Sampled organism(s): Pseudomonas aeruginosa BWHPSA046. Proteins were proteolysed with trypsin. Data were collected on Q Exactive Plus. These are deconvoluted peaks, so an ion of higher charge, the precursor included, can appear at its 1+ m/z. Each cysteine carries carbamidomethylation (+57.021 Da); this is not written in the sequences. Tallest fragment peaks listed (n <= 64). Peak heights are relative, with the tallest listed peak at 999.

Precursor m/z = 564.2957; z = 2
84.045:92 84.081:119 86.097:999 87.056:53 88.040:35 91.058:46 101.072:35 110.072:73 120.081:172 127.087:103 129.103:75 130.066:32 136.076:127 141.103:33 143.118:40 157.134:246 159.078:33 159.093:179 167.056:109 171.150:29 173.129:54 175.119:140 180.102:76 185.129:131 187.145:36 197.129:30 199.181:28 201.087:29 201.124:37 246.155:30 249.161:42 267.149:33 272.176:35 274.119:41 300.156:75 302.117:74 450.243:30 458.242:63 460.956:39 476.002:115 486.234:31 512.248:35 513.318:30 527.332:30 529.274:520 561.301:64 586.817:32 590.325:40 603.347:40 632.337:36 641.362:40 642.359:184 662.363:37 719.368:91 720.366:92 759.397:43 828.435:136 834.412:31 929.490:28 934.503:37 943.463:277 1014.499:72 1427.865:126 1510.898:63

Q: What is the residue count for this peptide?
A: 9 residues.

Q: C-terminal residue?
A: Arginine (R).

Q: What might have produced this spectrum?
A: LADWLPQER
Confidence in the match: 99%

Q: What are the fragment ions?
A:
86.097: Imm-L/I
529.274: y4
943.463: y7
157.134: a2
642.359: y5
159.093: Imm-W
175.119: y1
828.435: y6
185.129: b2
84.045: Imm-E-H2O
300.156: b3
1014.499: y8
458.242: a4
101.072: Imm-Q
88.040: Imm-D
512.248: y4-NH3
486.234: b4

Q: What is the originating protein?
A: Flavohemoprotein (hmp, Q9I0H4), residues 342 to 350.